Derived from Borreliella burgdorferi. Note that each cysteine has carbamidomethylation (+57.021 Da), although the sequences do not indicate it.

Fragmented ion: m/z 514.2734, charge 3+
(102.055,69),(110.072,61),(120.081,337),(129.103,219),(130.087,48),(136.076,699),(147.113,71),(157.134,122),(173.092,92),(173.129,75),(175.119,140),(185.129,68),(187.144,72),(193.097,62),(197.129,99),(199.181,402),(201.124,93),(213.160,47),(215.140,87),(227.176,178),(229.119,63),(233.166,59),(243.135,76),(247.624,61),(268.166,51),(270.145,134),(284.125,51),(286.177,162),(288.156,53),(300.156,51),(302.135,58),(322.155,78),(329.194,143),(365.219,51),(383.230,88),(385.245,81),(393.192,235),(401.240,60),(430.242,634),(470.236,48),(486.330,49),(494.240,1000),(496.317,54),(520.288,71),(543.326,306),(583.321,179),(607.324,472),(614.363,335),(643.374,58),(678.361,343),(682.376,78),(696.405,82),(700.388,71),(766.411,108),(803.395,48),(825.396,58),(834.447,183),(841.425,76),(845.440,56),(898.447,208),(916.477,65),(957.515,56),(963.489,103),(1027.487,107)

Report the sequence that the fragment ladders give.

Precursor at m/z 514.2734 and 3+, hence neutral mass 1539.798 Da.

Here is the y series, read from the C-terminus and starting from water plus a proton (19.018):
y1 175.119: +156.101 = R
y2 322.155: +147.036 = M(+15.99)
y3 393.192: +71.037 = A
y4 494.240: +101.048 = T
y5 607.324: +113.084 = L/I
y6 678.361: +71.037 = A
y7 841.425: +163.064 = Y
y8 898.447: +57.022 = G
y9 1027.487: +129.040 = E
Beyond the last y ion, up to the whole peptide (MH+): 513.32 = an unassigned stretch

In the b series, reading runs from the N-terminus and begins at a proton (1.007):
b2 227.176: +226.169 = a gap consistent with L/I + L/I
b4 401.240: +174.064 = a gap consistent with S + S
b ion 700.388: +299.148 = a mass that would fit L/I + W

Across the two ladders, b 401.240 to the complement of y 1027.487: 113.09 = L/I

Putting the steps together: (226.169 Da)(174.064 Da)LEGYALTAM(+15.99)R. This is not a full sequence. Any L could be I.

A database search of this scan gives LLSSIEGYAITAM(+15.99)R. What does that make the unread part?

226.169: LL, 226.168 by calculation
174.064: SS, 174.064 by calculation
Peptide mass: 1539.797 Da (calculated).

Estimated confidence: 0.99
Peaks accounted for:
m/z 102.055: Imm-E
m/z 136.076: Imm-Y
m/z 157.134: int. AI-CO
m/z 173.092: int. TA
m/z 173.129: int. LS-CO
m/z 175.119: y1
m/z 185.129: int. AI
m/z 187.144: int. IT-CO
m/z 197.129: int. IT-H2O
m/z 199.181: a2
m/z 201.124: int. LS
m/z 215.140: int. IT
m/z 227.176: b2
m/z 243.135: int. IE
m/z 247.624: y4^2
m/z 268.166: int. AIT-H2O
m/z 270.145: int. LSS-H2O
m/z 286.177: int. AIT
m/z 288.156: int. LSS
m/z 300.156: int. IEG
m/z 322.155: y2
m/z 329.194: y3-CH4SO
m/z 383.230: b4-H2O
m/z 393.192: y3
m/z 401.240: b4
m/z 430.242: y4-CH4SO
m/z 494.240: y4
m/z 496.317: b5-H2O
m/z 543.326: y5-CH4SO
m/z 607.324: y5
m/z 614.363: y6-CH4SO
m/z 678.361: y6
m/z 682.376: b7-H2O
m/z 700.388: b7
m/z 834.447: y8-CH4SO
m/z 841.425: y7
m/z 845.440: b8-H2O
m/z 898.447: y8
m/z 916.477: b9-H2O
m/z 963.489: y9-CH4SO
m/z 1027.487: y9